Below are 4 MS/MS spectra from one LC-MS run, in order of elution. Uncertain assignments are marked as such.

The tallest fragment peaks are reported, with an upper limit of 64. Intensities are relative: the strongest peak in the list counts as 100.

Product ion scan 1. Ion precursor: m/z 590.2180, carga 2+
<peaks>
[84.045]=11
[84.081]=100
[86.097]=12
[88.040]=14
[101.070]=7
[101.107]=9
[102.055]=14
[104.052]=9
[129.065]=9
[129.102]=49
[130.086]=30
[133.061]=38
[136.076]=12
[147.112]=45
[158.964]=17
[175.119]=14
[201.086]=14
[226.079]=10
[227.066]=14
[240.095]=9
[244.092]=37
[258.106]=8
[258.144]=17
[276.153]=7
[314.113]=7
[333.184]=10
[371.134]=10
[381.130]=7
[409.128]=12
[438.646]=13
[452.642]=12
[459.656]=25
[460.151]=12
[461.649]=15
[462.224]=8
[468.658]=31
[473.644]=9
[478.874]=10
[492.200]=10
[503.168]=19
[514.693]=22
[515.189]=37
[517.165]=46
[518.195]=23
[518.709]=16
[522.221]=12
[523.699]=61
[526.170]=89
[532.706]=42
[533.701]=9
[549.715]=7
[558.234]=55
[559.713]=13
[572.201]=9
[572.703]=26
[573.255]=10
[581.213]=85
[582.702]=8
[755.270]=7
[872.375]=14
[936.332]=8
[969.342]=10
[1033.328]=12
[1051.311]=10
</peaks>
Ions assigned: y1 = 147.112 | y2 = 276.153 | y7 = 936.332 | y8^2 = 532.706 | b2 = 244.092 | b8 = 1033.328 | y1-18 = 129.102 | y1-17 = 130.086 | y2-18 = 258.144 | y6-18 = 755.270 | y8-18^2 = 523.699 | b2-18 = 226.079 | b2-17 = 227.066 | a1 = 88.040 | precursor-18^2 = 581.213 | immonium E-18 = 84.045 | immonium K-17 = 84.081 | immonium Q = 101.070 | immonium K = 101.107 | immonium E = 102.055 | immonium M = 104.052 | immonium Y = 136.076
Proposed peptides:
1. DQYEQMAEK and a calcium ion in place of two protons (+37.947 Da), position not fixed by the fragments 0.90

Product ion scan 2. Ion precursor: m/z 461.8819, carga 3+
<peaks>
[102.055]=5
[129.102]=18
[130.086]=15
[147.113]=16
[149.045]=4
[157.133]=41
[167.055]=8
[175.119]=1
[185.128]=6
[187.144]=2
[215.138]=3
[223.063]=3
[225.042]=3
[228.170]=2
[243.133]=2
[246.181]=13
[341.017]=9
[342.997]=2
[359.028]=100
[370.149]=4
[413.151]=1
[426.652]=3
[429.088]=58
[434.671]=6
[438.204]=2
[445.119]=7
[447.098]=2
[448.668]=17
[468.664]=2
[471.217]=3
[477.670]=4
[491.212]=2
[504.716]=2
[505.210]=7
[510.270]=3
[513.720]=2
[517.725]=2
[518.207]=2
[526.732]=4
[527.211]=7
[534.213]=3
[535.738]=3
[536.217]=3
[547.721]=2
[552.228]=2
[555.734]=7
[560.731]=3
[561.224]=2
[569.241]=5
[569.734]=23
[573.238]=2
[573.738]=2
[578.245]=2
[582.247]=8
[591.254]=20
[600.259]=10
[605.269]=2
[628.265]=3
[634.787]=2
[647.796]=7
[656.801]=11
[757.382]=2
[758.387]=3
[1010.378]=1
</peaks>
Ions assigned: y1 = 147.113 | y2 = 246.181 | y9^2 = 535.738 | y10^2 = 600.259 | y11^2 = 656.801 | y11^3 = 438.204 | b2 = 185.128 | y1-18 = 129.102 | y1-17 = 130.086 | y2-18 = 228.170 | y9-18^2 = 526.732 | y10-18^2 = 591.254 | y11-18^2 = 647.796 | a2 = 157.133 | immonium E = 102.055
Proposed peptides:
1. ALEEANTELEVK with a calcium ion in place of two protons (+37.947 Da) (unlocalised) 0.40

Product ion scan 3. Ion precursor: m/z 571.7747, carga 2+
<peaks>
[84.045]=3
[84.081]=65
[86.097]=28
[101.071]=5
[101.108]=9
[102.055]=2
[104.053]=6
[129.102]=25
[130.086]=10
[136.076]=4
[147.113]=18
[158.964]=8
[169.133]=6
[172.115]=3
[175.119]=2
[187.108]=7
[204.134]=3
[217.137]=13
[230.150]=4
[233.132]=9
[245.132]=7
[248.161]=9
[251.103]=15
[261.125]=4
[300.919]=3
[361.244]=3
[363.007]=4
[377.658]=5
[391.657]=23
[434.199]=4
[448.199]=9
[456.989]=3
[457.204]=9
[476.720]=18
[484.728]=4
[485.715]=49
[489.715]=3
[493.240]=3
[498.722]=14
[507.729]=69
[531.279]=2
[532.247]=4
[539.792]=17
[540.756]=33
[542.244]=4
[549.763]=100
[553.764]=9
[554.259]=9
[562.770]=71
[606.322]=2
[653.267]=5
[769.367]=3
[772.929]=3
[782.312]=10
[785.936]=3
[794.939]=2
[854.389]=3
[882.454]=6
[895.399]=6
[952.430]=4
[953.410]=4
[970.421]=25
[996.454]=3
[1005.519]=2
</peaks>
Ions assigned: y1 = 147.113 | y2 = 248.161 | y3 = 361.244 | b2 = 245.132 | b5 = 653.267 | b6 = 782.312 | b7 = 895.399 | b8 = 996.454 | y1-18 = 129.102 | y1-17 = 130.086 | y2-18 = 230.150 | a2 = 217.137 | precursor-18^2 = 562.770 | immonium E-18 = 84.045 | immonium K-17 = 84.081 | immonium L/I = 86.097 | immonium Q = 101.071 | immonium K = 101.108 | immonium E = 102.055 | immonium M = 104.053
Proposed peptides:
1. MIIQEELTK plus a calcium ion in place of two protons (+37.947 Da), site not determined 0.40

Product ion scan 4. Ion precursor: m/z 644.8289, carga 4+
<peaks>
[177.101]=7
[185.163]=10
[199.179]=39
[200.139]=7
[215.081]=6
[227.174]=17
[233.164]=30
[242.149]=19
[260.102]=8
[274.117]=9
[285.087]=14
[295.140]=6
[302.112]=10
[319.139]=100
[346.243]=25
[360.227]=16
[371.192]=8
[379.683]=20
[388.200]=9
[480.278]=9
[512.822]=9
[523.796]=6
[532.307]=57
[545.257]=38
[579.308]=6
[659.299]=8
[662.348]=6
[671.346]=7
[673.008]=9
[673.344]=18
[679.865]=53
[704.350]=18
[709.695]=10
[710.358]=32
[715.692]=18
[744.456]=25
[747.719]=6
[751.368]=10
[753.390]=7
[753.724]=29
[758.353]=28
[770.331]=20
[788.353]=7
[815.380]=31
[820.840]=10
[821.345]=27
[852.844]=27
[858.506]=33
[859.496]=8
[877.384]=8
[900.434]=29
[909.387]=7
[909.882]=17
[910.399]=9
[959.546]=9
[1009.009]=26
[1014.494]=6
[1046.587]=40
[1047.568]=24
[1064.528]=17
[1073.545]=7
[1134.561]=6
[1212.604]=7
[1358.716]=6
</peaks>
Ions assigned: y3 = 346.243 | y5 = 532.307 | y7 = 744.456 | y8 = 858.506 | y9 = 959.546 | y9^2 = 480.278 | y10 = 1046.587 | y10^2 = 523.796 | y13 = 1358.716 | y13^2 = 679.865 | y18^2 = 1009.009 | y18^3 = 673.008 | y19^3 = 715.692 | y20^3 = 753.390 | b3 = 319.139 | y11-17^2 = 579.308 | y13-17^2 = 671.346 | y16-17^2 = 900.434 | y19-17^2 = 1064.528 | b3-17 = 302.112 | b18-17^2 = 1014.494 | int(AK) = 200.139 | int(IQ) = 242.149 | int(LGEA) = 371.192 | y18^3 M+1 = 673.344
Proposed peptides:
1. NGFIQSLK(+100.02)DDPSQSTNVLGEAKK 0.35

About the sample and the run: Source species: Arabidopsis thaliana. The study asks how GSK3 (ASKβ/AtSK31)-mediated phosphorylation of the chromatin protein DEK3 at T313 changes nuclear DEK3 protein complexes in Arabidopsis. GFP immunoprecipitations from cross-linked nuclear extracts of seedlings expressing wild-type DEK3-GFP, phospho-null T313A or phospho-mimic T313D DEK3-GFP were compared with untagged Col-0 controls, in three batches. The sample: material: seedling nuclei; time: 10 days old; genotype: DEK3-GFP wild type; treatment: GFP immunoprecipitation; extract: anti-GFP pull-down of cross-linked nuclear extract. Proteolysis: trypsin. For these measurements the instrument was Q Exactive and fragmentation was done by HCD.